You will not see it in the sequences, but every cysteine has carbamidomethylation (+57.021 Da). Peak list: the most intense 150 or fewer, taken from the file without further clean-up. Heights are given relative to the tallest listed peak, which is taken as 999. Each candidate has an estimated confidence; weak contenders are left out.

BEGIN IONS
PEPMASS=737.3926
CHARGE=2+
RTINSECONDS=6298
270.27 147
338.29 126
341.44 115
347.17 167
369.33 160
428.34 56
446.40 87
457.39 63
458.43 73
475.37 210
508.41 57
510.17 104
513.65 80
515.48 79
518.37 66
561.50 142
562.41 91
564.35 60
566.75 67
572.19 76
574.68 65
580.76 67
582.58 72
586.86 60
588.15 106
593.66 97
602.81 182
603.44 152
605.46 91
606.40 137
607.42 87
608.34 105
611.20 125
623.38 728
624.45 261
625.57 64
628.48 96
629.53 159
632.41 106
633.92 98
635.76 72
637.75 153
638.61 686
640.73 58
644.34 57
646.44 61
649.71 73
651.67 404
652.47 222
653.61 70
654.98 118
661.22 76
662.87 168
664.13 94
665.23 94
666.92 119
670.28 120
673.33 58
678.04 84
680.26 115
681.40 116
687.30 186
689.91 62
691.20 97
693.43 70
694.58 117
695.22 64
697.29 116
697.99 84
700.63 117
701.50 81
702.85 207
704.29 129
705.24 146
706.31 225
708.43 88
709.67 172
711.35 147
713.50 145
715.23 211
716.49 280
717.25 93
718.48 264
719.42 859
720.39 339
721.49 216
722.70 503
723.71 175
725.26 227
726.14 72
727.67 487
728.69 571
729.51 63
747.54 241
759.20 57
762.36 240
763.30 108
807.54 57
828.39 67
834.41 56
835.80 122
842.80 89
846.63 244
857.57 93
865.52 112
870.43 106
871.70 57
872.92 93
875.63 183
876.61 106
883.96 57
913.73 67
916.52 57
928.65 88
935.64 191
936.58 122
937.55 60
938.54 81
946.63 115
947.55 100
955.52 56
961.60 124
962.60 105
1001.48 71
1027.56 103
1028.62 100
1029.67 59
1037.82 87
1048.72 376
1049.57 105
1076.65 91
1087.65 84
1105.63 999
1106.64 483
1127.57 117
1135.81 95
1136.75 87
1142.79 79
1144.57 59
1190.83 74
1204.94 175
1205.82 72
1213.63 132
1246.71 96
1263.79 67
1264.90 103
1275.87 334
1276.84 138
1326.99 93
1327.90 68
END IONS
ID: VVAVGSDVDADVLSK, 99%
PTMs: none | Precursor mass error: -1.1 ppm | Neutral mass: 1472.771 Da | Termini: one end was not made by the enzyme | Residues the ladder does not order: V12-K15
Assigned peaks:
mz,ion
1105.63,y11
638.61,y13^2+
728.69,p-H2O^2+
727.67,b8
1106.64,y11 13C
1048.72,y10
1275.87,y13
846.63,y8
747.54,y7
1204.94,y12
369.33,b4
270.27,b3
561.50,y5
1276.84,y13 13C
961.60,y9
341.44,a4
632.41,y6
1049.57,y10 13C
628.48,b7
446.40,y4
513.65,b6
1205.82,y12 13C
913.73,b10

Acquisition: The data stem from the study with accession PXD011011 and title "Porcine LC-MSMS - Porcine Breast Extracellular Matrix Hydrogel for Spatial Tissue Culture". The sample under study is from Sus scrofa domesticus. Recorded for this sample: material: decellularized breast fatty tissue extracellular matrix. Enzymatic digestion was performed using trypsin. The instrument in this experiment was LTQ Orbitrap Elite. Fragment masses are of low resolution, good to about 0.5 m/z.